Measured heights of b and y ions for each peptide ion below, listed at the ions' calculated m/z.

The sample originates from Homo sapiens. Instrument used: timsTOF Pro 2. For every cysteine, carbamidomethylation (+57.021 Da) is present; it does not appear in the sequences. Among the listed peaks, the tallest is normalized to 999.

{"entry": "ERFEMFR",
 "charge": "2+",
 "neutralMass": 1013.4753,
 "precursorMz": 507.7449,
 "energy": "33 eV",
 "ms2": [[453.2278,843,"y3+"],[562.2620,677,"b4+"],[582.2704,999,"y4+"],[693.3025,921,"b5+"],[729.3389,244,"y5+"],[840.3709,400,"b6+"],[885.4399,433,"y6+"]]}

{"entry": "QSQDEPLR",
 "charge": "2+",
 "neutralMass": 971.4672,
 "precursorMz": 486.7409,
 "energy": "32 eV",
 "ms2": [[385.2558,999,"y3+"],[514.2984,565,"y4+"],[629.3253,375,"y5+"],[757.3839,294,"y6+"],[844.4159,167,"y7+"]]}

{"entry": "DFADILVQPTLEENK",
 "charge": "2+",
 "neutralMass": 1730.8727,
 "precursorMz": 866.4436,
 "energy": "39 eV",
 "ms2": [[261.1557,441,"y2+"],[263.1026,596,"b2+"],[334.1397,174,"b3+"],[449.1667,999,"b4+"],[519.2409,300,"y4+"],[562.2507,399,"b5+"],[632.3250,211,"y5+"],[675.3348,591,"b6+"],[733.3727,427,"y6+"],[774.4033,338,"b7+"],[830.4254,460,"y7+"],[902.4618,150,"b8+"],[958.4840,694,"y8+"],[1057.5524,183,"y9+"],[1170.6365,141,"y10+"],[1283.7206,145,"y11+"],[1469.7845,192,"y13+"]]}

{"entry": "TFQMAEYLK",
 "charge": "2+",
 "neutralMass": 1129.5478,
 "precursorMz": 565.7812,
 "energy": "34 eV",
 "ms2": [[260.1969,999,"y2+"],[377.1819,528,"b3+"],[423.2602,662,"y3+"],[552.3028,550,"y4+"],[579.2595,517,"b5+"],[623.3399,786,"y5+"],[708.3021,550,"b6+"],[754.3804,752,"y6+"],[882.4390,539,"y7+"]]}

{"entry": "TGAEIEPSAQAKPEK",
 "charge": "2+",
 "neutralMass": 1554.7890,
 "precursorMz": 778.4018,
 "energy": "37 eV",
 "ms2": [[230.1135,242,"b3+"],[359.1561,87,"b4+"],[373.2082,592,"y3+"],[472.2402,562,"b5+"],[572.3402,437,"y5+"],[601.2828,999,"b6+"],[698.3356,640,"b7+"],[700.3988,107,"y6+"],[771.4359,87,"y7+"],[785.3676,116,"b8+"],[858.4680,349,"y8+"],[955.5208,340,"y9+"],[984.4633,485,"b10+"],[1055.5004,223,"b11+"],[1084.5634,970,"y10+"],[1183.5953,524,"b12+"],[1197.6473,572,"y11+"]]}

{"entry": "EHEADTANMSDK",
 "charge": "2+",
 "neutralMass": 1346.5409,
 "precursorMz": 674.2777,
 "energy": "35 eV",
 "ms2": [[267.1088,818,"b2+"],[349.1718,515,"y3+"],[396.1514,674,"b3+"],[467.1885,356,"b4+"],[480.2122,68,"y4+"],[582.2155,303,"b5+"],[594.2552,999,"y5+"],[665.2923,424,"y6+"],[766.3400,356,"y7+"],[868.3431,333,"b8+"],[881.3669,333,"y8+"],[952.4041,613,"y9+"],[1081.4467,220,"y10+"],[1086.4156,227,"b10+"],[1201.4426,340,"b11+"]]}

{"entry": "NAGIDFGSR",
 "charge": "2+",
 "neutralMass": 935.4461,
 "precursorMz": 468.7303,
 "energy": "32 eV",
 "ms2": [[262.1510,774,"y2+"],[466.2408,480,"y4+"],[581.2678,783,"y5+"],[694.3519,999,"y6+"],[822.4105,588,"y8+"]]}